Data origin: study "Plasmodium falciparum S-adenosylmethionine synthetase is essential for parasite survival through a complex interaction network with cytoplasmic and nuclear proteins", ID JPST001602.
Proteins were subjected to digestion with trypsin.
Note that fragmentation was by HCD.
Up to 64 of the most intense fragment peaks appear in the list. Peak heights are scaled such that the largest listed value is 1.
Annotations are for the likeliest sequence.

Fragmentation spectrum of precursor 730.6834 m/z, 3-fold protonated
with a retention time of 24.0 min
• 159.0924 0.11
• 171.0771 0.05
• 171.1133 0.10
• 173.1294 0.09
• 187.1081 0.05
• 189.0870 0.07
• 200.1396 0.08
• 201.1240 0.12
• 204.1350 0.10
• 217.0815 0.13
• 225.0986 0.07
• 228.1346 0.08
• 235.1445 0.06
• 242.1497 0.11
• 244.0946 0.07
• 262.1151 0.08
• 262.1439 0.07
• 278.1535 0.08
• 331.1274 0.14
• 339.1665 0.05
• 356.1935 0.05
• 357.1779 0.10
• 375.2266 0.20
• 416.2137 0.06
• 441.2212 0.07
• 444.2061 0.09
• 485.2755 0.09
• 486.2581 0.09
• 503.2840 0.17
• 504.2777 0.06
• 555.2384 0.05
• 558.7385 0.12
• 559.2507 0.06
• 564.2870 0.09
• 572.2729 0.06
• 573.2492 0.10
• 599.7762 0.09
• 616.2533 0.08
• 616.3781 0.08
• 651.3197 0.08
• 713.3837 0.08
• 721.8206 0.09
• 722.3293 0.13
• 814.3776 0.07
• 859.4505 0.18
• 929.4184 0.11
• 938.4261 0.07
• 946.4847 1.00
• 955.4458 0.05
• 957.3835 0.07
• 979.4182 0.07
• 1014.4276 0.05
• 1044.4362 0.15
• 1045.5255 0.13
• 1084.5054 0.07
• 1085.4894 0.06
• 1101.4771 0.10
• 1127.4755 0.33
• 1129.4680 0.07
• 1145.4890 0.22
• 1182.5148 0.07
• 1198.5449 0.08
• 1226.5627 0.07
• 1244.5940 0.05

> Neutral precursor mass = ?
Neutral mass: 2189.028 Da; formula: (m/z − 1.00728) × 3.

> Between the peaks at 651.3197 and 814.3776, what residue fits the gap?
Gap of 163.0579 observed, consistent with residue mass 163.0633 for tyrosine (Y).

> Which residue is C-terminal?
Residue: lysine (K).

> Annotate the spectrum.
171.1133 b2; 173.1294 int. TV-CO; 187.1081 int. VS; 189.0870 int. DT-CO; 200.1396 int. NI-CO; 201.1240 int. TV; 217.0815 int. DT; 225.0986 int. HS; 228.1346 int. NI; 242.1497 int. IQ; 244.0946 int. EN; 262.1439 y2; 331.1274 int. SEN; 339.1665 int. ENI-H2O; 356.1935 int. NIQ; 357.1779 int. ENI; 375.2266 y3; 485.2755 y4-H2O; 486.2581 y4-NH3; 503.2840 y4; 564.2870 b5; 573.2492 b10++; 616.3781 y5; 651.3197 b6; 713.3837 y6-NH3; 721.8206 b13-H2O++; 814.3776 b7; 859.4505 y7; 929.4184 b8; 946.4847 y8; 1044.4362 b9; 1127.4755 b10-H2O; 1145.4890 b10; 1226.5627 b11-H2O; 1244.5940 y11-NH3

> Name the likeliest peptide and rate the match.
  GIQQHSYDDTVSENIQLDK	99%

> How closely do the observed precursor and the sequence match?
Compared with the calculated m/z (730.6818), the error amounts to +2.2 ppm.

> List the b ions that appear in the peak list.
b2, b5, b6, b7, b8, b9 and b10.

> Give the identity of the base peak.
The ion observed at m/z 946.4847 is y8. It represents the last 8 residues (SENIQLDK), charge 1+.

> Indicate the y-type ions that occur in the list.
y2, y3, y4, y5, y7 and y8.